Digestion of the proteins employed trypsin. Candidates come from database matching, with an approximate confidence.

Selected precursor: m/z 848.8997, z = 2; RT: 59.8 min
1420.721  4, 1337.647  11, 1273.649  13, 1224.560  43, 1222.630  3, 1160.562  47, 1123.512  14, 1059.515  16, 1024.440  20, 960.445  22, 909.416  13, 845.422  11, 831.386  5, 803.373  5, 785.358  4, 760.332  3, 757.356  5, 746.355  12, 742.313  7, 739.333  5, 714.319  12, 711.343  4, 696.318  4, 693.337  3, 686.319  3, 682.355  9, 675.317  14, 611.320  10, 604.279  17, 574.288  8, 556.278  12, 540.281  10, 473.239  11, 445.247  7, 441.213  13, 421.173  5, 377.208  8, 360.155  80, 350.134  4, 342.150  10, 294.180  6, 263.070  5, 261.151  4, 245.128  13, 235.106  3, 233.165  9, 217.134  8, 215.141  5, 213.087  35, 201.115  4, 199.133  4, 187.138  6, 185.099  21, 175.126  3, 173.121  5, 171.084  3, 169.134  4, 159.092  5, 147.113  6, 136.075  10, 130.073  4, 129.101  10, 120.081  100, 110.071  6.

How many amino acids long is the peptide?
It contains 14 residues.

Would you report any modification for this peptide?
Yes, it is modified: oxidation on M12.

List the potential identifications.
DPFITVDYAAYM[Oxidation]FK, probability 0.99

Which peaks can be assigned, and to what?
  147.11 y1
  294.18 y2
  441.21 y3
  604.28 y4
  675.32 y5
  746.36 y6
  909.42 y7
  1024.44 y8
  1123.51 y9
  1224.56 y10
  1337.65 y11
  213.09 b2
  360.16 b3
  473.24 b4
  574.29 b5
  129.10 y1-18
  540.28 y4-64
  611.32 y5-64
  682.36 y6-64
  845.42 y7-64
  960.45 y8-64
  1059.52 y9-64
  1160.56 y10-64
  1273.65 y11-64
  1420.72 y12-64
  556.28 b5-18
  445.25 a4
  217.13 PF-28 internal
  235.11 YA internal
  245.13 PF internal
  350.13 DYA internal
  421.17 DYAA internal
  120.08 F immonium
  136.08 Y immonium

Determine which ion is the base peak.
m/z 120.081 is due to F immonium, that is, the immonium ion of phenylalanine.